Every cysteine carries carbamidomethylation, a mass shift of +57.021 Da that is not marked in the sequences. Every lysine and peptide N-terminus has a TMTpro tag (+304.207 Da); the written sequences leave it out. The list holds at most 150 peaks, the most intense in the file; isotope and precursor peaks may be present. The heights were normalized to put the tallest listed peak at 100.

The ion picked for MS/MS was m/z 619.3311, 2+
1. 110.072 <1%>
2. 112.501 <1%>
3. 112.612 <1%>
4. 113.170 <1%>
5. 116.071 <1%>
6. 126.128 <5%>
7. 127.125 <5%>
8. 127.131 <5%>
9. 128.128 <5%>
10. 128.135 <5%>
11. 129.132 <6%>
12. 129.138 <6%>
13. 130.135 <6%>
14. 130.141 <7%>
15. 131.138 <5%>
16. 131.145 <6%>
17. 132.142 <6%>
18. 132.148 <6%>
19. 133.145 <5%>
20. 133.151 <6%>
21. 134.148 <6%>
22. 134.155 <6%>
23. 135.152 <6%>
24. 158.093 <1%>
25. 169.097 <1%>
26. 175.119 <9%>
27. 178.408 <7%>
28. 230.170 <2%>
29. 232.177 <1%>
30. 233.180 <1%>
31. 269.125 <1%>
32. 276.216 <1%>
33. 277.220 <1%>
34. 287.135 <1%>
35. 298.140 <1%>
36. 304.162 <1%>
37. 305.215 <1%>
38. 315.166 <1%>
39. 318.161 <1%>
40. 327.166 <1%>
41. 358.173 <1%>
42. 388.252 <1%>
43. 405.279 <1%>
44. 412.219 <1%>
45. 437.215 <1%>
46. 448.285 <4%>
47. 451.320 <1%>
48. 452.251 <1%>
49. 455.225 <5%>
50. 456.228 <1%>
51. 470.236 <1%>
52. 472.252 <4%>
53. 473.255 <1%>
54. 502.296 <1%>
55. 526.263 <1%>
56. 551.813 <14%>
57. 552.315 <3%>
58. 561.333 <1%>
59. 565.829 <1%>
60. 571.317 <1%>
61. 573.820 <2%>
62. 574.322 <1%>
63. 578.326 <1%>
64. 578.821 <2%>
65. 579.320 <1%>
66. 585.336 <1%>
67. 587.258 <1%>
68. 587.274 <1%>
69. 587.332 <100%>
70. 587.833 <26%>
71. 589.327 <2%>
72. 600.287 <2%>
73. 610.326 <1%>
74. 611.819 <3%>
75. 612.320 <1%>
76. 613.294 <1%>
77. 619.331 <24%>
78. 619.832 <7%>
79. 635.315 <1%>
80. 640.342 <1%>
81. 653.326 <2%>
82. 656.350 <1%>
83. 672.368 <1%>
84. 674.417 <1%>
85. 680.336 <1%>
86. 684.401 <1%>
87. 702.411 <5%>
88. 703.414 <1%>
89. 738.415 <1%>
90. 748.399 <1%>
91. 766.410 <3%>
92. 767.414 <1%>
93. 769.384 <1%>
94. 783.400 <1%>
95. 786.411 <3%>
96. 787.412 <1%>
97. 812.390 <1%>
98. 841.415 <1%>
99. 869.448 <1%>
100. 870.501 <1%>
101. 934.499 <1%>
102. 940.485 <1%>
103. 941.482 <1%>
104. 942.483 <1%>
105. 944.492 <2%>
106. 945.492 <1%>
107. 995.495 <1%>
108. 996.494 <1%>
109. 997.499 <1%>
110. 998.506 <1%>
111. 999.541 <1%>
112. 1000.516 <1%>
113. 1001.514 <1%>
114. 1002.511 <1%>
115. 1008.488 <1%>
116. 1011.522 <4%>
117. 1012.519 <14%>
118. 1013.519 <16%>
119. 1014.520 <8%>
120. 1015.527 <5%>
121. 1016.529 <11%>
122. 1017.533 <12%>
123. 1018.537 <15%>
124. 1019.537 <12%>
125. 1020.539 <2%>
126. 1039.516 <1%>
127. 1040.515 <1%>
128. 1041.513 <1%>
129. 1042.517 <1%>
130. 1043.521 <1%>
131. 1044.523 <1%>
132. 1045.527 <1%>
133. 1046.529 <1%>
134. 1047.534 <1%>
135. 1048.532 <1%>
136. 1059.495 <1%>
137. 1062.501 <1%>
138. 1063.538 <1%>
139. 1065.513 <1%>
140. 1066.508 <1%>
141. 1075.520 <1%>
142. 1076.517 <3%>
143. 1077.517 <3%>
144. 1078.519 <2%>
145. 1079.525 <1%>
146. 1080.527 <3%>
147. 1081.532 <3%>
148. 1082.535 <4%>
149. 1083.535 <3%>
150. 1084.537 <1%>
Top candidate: M[Oxidation]NSLPAER (90%)
Modified residues: oxidation on M1 | Chemical formula: C45[13C]7H89N13[15N]2O17S | Error: +1.6 ppm | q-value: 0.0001 | Residues the ladder does not order: P5-A6
Explained peaks: y1 = 175.119 | y2 = 304.162 | y4 = 472.252 | y5 = 585.336 | y6 = 672.368 | y7 = 786.411 | b1 = 452.251 | b3 = 653.326 | b4 = 766.410 | b6 = 934.499 | b7 = 1063.538 | y1-NH3 = 158.093 | y2-NH3 = 287.135 | y3-NH3 = 358.173 | y4-NH3 = 455.225 | y7-NH3 = 769.384 | b2-CH4SO = 502.296 | b3-CH4SO = 589.327 | b3-H2O = 635.315 | b4-CH4SO = 702.411 | b4-H2O = 748.399 | b6-CH4SO = 870.501 | b7-CH4SO = 999.541 | a4 = 738.415 | parent-CH4SO^2+ = 587.332 | parent-H2O^2+ = 610.326 | parent^2+ = 619.331 | intact tag = 305.215 | tag reporter = 126.128 | tag reporter = 127.125 | tag reporter = 127.131 | tag reporter = 128.128 | tag reporter = 128.135 | tag reporter = 129.132 | tag reporter = 129.138 | tag reporter = 130.135 | tag reporter = 130.141 | tag reporter = 131.138 | tag reporter = 131.145 | tag reporter = 132.142 | tag reporter = 132.148 | tag reporter = 133.145 | tag reporter = 133.151 | tag reporter = 134.148 | tag reporter = 134.155 | tag reporter = 135.152 | y4-NH3 iso1 = 456.228 | y4 iso1 = 473.255 | parent-CH4SO^2+ iso1 = 587.833 | parent^2+ iso1 = 619.832 | b4-CH4SO iso1 = 703.414 | b4 iso1 = 767.414 | y7 iso1 = 787.412

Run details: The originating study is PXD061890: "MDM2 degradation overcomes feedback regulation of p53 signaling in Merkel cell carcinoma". The specimen is from Homo sapiens. Proteolytic enzyme: trypsin. Measured on Orbitrap Fusion Lumos (HCD).